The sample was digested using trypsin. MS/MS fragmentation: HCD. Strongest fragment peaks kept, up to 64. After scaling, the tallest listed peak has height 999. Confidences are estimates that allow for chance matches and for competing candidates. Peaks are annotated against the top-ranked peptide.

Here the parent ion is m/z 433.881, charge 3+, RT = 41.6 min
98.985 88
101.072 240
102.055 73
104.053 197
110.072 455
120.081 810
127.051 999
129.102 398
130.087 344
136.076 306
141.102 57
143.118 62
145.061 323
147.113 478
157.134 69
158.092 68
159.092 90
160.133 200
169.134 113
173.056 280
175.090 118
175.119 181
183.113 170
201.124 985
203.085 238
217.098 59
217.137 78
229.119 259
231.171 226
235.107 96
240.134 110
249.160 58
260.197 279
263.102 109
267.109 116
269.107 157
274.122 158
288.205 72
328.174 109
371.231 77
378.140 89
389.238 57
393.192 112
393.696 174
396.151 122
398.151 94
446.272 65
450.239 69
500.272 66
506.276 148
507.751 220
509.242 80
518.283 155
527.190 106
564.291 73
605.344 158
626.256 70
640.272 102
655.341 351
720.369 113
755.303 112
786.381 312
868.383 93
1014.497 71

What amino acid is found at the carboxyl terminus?
K, lysine.

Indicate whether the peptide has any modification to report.
No, none to report.

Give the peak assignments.
- y1 +K, 147.11
- y2 +L, 260.20
- y3 +E, 389.24
- y4 +E, 518.28
- y5 +H, 655.34
- y5++, 328.17
- y6 +M, 786.38
- y6++, 393.70
- y7++ +I, 450.24
- y8 +D, 1014.50
- y8++, 507.75
- y9++ +L, 564.29
- b2 +GD, 173.06
- y1-H2O, 129.10
- y1-NH3, 130.09
- y3-H2O, 371.23
- y4-H2O, 500.27
- a2, 145.06
- internal HEE-H2O, 378.14
- internal HEE, 396.15
- internal MHE, 398.15
- internal MHEE, 527.19
- immonium E, 102.06
- immonium M, 104.05
- immonium H, 110.07

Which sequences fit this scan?
GDLDIMHEELK - secure, 99%
Probably co-isolated: FDVISMR, 2+, precursor 434.22. Ions: y1 175.12, b2 263.10, y3 393.19, y4 506.28, y5 605.34, y6 720.37